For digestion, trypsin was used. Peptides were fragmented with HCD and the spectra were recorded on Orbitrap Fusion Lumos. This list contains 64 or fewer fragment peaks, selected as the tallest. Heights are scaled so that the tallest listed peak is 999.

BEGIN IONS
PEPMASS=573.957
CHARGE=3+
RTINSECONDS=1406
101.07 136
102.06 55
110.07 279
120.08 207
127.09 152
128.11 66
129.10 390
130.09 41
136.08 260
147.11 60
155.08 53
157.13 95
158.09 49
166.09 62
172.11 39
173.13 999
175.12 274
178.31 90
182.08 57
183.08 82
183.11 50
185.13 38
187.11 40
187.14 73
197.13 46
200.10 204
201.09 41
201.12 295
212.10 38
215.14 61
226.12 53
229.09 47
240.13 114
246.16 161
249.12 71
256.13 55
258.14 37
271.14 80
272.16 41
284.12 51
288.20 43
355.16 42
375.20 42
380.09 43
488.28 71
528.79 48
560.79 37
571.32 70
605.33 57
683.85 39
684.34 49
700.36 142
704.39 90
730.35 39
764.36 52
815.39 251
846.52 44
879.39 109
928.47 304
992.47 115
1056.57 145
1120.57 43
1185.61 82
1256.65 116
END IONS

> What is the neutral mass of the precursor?
1718.849 Da, found by subtracting 1.00728 from the m/z and multiplying the difference by 3.

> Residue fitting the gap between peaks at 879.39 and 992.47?
The interval measures 113.08 and matches leucine or isoleucine (L/I), residue mass 113.08.

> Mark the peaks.
175.12: y1 +R
246.16: y2 +A
375.20: y3 +E
488.28: y4 +L
764.36: y6 +EM[Oxidation]
879.39: y7 +D
992.47: y8 +L
1120.57: y9 +K
560.79: y9++
201.12: b2 +TV
272.16: b3 +A
158.09: y1-NH3
571.32: y5-CH4SO
700.36: y6-CH4SO
815.39: y7-CH4SO
928.47: y8-CH4SO
1056.57: y9-CH4SO
528.79: y9-CH4SO++
1185.61: y10-CH4SO
1256.65: y11-CH4SO
183.11: b2-H2O
173.13: a2
271.14: internal AQA
101.07: imm. Q
102.06: imm. E

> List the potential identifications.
{"TVAQAEKLDEM[Oxidation]LEAR": 0.99}

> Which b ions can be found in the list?
b2 and b3.

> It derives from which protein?
Adenylate kinase (O3P69_016617, A0AAW0SYH5), residues 106 to 120.

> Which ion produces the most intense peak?
m/z 173.13 is due to a2, that is, the first 2 residues (TV), charge 1+, minus CO.